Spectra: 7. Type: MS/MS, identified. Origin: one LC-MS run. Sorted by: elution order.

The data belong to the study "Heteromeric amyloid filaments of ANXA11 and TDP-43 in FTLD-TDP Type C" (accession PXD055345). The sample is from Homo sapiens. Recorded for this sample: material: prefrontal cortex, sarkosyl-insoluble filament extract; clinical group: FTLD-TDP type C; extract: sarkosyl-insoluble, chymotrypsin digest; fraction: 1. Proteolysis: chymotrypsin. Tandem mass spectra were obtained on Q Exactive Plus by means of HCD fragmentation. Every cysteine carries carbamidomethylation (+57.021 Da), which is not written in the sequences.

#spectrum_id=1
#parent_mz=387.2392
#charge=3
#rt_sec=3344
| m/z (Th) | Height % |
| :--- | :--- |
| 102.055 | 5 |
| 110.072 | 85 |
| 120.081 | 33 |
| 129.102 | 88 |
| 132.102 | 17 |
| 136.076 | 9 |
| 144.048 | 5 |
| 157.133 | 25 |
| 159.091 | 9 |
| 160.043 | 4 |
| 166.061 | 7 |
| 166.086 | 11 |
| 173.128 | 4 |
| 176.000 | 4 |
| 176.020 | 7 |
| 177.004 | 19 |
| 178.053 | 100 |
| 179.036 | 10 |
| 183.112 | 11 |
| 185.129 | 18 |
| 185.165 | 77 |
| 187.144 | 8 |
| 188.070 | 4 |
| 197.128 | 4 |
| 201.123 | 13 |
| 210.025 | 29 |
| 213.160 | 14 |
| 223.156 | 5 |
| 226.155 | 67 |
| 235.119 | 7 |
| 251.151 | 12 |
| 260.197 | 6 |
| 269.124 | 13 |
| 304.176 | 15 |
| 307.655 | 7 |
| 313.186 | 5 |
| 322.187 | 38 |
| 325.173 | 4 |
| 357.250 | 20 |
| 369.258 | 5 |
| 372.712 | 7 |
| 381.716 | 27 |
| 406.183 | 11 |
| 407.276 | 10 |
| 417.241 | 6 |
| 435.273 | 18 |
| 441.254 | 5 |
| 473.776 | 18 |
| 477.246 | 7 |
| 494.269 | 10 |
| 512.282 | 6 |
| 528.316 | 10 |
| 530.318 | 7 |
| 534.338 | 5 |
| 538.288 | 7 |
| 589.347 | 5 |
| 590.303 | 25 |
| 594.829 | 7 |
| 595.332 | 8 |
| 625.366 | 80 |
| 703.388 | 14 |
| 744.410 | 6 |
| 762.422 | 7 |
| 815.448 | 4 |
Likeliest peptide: VLAIHPGNPKL isolated at M+1
Est. probability: 0.99
Ion assignments: immonium H = 110.072 | y6 = 625.366 | a2 = 185.165 | AIH internal = 322.187 | y7^2 = 381.716 | y3 = 357.250 | LAIH internal = 435.273 | y9^2 = 473.776 | y1 = 132.102 | b2 = 213.160 | PGN internal = 269.124 | HPGN internal = 406.183 | y5 = 528.316 | PGNPK internal = 494.269 | y7 = 762.422 | y10^2 = 530.318 | y2 = 260.197 | b9-18^2 = 441.254 | y6^2 = 313.186 | b5 = 534.338

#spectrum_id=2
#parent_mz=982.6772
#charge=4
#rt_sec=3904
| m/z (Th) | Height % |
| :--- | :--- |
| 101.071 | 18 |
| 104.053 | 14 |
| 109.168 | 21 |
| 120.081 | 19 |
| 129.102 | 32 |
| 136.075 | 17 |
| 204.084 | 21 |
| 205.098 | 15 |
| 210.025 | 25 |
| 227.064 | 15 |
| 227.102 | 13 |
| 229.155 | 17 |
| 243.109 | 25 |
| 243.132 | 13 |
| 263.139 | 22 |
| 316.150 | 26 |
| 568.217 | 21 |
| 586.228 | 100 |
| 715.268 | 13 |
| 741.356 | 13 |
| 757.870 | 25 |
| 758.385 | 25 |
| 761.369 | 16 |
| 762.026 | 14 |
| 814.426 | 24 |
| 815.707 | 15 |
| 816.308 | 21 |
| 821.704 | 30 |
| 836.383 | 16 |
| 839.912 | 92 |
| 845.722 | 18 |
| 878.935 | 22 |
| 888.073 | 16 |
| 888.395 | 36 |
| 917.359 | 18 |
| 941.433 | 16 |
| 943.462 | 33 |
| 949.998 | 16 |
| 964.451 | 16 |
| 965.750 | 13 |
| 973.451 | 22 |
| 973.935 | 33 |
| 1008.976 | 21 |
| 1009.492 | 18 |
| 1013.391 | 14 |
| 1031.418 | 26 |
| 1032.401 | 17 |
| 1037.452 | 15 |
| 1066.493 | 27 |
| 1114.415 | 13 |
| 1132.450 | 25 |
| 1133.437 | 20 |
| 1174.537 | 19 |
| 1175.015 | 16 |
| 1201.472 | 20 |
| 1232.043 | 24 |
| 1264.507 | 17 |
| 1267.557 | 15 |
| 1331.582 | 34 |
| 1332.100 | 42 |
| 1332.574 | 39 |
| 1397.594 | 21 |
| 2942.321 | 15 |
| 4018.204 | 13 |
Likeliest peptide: ATRSKAQRGNSVEELEEMDSQ[Deamidated]DAEMTNTTEPMDHS isolated at M+2
Est. probability: 0.90
Ion assignments: y5 = 586.228 | b24^2 = 1332.100 | b24^3 = 888.395 | b17^2 = 943.462 | b22^3 = 821.704 | b19^2 = 1066.493 | y9 = 1031.418 | SVE internal = 316.150 | b14^2 = 757.870 | y10 = 1132.450 | y2 = 243.109 | b22^2 = 1232.043 | b15^2 = 814.426 | b16^2 = 878.935 | y7 = 816.308 | b18^2 = 1008.976 | y5-18 = 568.217 | b25^2 = 1397.594 | b21^2 = 1174.537 | immonium Q = 101.071 | y8 = 917.359 | b28^3 = 1037.452 | b23^2 = 1267.557 | y9-18 = 1013.391 | immonium M = 104.053 | EP internal = 227.102 | b26^3 = 965.750 | y6 = 715.268 | EL internal = 243.132

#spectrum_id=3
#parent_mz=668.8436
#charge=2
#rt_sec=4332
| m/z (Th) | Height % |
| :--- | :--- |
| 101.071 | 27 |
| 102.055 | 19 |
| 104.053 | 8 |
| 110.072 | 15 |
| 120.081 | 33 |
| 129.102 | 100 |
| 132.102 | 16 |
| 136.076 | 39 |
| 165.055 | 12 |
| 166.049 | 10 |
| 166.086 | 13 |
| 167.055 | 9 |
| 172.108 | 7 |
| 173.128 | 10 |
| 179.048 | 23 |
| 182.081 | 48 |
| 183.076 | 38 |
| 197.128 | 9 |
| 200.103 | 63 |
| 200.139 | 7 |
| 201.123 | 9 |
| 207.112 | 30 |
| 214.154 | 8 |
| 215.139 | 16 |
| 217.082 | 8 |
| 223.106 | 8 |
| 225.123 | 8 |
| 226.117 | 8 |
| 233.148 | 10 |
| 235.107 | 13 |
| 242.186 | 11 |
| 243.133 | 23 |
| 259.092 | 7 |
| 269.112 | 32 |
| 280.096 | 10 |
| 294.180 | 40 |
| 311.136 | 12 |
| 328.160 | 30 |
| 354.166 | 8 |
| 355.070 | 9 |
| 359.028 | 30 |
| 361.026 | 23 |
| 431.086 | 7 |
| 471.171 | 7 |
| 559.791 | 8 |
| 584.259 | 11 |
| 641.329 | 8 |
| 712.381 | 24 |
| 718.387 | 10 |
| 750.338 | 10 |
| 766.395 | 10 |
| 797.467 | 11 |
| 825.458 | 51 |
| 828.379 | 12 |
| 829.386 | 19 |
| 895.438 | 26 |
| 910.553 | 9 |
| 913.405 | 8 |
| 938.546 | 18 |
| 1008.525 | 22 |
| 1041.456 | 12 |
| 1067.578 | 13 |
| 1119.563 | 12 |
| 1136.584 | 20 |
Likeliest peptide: AQQIEEETIKF isolated at M+1
Est. probability: 0.99
Ion assignments: b2 = 200.103 | y2 = 294.180 | b2-17 = 183.076 | immonium F = 120.081 | b3 = 328.160 | immonium Q = 101.071 | y7 = 895.438 | y8 = 1008.525 | y9 = 1136.584 | immonium E = 102.055 | b7 M+1 = 829.386 | y1 = 166.086 | y9-17 = 1119.563 | b7 = 828.379 | b3-17 = 311.136 | y6 = 766.395 | y9-18^2 = 559.791 | a2 = 172.108

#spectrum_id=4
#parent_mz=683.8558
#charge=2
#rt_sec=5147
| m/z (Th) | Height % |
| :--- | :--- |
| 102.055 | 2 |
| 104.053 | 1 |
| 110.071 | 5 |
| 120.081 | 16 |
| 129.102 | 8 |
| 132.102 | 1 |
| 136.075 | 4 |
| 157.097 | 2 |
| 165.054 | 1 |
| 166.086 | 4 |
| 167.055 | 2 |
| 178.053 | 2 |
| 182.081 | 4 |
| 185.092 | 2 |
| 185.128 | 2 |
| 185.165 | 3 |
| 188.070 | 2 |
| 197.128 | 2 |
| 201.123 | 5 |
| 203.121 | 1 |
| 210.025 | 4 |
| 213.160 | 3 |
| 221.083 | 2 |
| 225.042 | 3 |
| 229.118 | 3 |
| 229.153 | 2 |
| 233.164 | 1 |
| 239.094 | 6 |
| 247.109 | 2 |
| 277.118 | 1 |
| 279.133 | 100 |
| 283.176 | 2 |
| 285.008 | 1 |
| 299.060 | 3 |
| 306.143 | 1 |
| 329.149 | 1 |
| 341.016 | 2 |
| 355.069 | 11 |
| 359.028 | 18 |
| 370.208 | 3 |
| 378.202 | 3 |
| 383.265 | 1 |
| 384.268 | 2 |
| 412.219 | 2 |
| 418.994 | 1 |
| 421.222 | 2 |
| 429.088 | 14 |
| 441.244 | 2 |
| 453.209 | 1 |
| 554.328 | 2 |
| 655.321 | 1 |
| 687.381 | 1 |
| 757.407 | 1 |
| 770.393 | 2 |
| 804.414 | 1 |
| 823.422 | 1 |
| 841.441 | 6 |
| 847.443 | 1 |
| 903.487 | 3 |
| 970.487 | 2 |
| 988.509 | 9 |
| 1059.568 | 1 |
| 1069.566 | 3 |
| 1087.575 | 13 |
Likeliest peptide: SPGKALESAFVPY isolated at M+1
Est. probability: 0.99
Ion assignments: y2 = 279.133 | immonium F = 120.081 | b11 = 1087.575 | b10 = 988.509 | b9 = 841.441 | y1 = 182.081 | immonium Y = 136.075 | b11-18 = 1069.566 | y3 = 378.202 | b4 = 370.208 | PGK internal = 283.176 | b6 = 554.328 | b2 = 185.092 | immonium E = 102.055 | b5 = 441.244 | b10-18 = 970.487 | b9-18^2 = 412.219 | a2 = 157.097 | b9^2 = 421.222 | AL internal = 185.128 | VP internal = 197.128 | b9-18 = 823.422 | SAF internal = 306.143

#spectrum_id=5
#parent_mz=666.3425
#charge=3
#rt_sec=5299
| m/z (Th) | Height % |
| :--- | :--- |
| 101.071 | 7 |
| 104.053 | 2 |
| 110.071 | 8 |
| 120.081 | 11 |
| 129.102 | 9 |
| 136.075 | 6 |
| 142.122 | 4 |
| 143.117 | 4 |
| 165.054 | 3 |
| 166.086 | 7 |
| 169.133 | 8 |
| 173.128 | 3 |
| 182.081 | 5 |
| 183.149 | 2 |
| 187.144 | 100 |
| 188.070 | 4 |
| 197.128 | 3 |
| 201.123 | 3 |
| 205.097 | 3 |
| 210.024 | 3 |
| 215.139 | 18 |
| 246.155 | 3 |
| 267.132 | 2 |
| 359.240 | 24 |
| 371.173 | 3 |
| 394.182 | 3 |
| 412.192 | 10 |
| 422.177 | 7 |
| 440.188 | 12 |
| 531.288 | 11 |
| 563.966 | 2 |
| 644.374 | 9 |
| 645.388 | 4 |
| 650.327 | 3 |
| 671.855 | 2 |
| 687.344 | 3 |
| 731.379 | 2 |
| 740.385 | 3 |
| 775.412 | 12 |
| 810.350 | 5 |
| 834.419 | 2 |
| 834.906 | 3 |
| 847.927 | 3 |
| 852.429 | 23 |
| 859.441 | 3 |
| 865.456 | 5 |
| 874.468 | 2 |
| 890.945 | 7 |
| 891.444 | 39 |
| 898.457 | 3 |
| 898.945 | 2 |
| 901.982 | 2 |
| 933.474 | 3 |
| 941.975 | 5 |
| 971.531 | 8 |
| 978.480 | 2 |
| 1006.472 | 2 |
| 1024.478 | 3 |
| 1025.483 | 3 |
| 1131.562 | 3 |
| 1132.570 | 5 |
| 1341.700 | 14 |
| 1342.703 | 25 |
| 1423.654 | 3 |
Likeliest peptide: TISGASHPICPVMLGDARL isolated at M+2
Est. probability: 0.99
Ion assignments: a2 = 187.144 | y17^2 M+1 = 891.444 | y12 M+1 = 1342.703 | y3 = 359.240 | b2 = 215.139 | y12 = 1341.700 | y7 = 775.412 | y5 = 531.288 | y6 = 644.374 | y9 = 971.531 | immonium H = 110.071 | y17^2 = 890.945 | y10 M+1 = 1132.570 | b2-18 = 197.128 | b10 M+1 = 1025.483 | y10 = 1131.562 | b10 = 1024.478 | PIC internal = 371.173 | IS internal = 201.123 | IS-28 internal = 173.128 | b10-18 = 1006.472 | immonium M = 104.053

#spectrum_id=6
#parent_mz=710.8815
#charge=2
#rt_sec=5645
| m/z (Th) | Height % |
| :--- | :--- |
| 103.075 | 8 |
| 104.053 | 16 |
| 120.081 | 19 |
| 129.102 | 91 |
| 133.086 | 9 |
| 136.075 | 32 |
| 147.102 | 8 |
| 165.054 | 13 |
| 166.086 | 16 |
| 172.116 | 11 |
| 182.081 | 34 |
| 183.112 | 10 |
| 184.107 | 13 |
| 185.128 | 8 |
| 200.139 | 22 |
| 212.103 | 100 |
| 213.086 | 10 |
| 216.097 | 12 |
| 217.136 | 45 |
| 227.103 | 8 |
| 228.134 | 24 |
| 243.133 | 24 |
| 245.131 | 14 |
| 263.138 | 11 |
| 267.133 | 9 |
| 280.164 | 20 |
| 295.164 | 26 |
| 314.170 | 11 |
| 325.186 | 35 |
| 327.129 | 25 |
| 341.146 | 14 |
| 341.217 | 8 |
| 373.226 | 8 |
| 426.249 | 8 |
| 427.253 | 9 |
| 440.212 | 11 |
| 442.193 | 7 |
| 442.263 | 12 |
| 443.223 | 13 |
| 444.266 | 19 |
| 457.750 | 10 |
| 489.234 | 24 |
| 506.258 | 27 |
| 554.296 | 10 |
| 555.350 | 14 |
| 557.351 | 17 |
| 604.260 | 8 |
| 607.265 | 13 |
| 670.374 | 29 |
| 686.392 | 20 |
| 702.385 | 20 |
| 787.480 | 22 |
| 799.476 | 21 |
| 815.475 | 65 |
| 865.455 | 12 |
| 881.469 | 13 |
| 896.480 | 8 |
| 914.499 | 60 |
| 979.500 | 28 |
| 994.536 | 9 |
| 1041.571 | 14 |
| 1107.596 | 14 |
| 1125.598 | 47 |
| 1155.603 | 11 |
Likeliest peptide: MIKALELDPNLY isolated at M+1
Est. probability: 0.99
Ion assignments: b8 = 914.499 | b10 = 1125.598 | a2 = 217.136 | PNL internal = 325.186 | y1 = 182.081 | immonium Y = 136.075 | y4 = 506.258 | y2 = 295.164 | DPN internal = 327.129 | y4-17 = 489.234 | b7 = 799.476 | b6 = 686.392 | b4 = 444.266 | b5 = 557.351 | immonium M = 104.053 | b2 = 245.131 | b10-18 = 1107.596 | KALE internal = 442.263 | LDPN internal = 440.212 | ALE internal = 314.170 | b8^2 = 457.750 | b10-18^2 = 554.296 | b9-17 = 994.536 | ALEL internal = 427.253 | b4-18 = 426.249 | y5-17 = 604.260 | b8-18 = 896.480 | b3 = 373.226

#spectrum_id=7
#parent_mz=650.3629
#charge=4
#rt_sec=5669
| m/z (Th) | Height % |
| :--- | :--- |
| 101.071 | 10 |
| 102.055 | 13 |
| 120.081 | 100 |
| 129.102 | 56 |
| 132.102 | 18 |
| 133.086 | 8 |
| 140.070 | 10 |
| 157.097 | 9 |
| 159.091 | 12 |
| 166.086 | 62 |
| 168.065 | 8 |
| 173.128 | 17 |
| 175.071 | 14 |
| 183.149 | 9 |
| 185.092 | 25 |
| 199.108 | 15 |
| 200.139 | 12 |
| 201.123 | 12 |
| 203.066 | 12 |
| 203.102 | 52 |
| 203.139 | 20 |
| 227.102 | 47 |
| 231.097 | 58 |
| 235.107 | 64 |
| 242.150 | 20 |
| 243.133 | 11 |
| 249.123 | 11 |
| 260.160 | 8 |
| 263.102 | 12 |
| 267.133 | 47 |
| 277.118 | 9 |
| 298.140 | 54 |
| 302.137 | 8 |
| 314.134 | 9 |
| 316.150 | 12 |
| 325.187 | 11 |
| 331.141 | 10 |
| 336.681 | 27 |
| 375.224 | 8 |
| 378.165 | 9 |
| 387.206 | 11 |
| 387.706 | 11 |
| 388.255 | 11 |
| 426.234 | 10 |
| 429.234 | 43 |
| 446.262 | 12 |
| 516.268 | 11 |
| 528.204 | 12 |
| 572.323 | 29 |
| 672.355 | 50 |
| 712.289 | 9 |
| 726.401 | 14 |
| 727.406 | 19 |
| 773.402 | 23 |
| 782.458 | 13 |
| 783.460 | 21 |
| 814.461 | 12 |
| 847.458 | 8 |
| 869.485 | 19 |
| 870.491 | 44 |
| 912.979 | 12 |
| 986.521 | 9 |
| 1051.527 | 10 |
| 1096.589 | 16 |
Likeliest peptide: DSIIQQATKNVDILKDPETVKQL isolated at M+2
Est. probability: 0.90
Ion assignments: b3-18 = 298.140 | y15^2 = 870.491 | b4 = 429.234 | y2-18 = 242.150 | y1 = 132.102 | a2 = 175.071 | immonium E = 102.055 | b2 = 203.066 | y7 = 814.461 | b3 = 316.150 | y3 = 388.255 | y2-17 = 243.133 | immonium Q = 101.071 | y2 = 260.160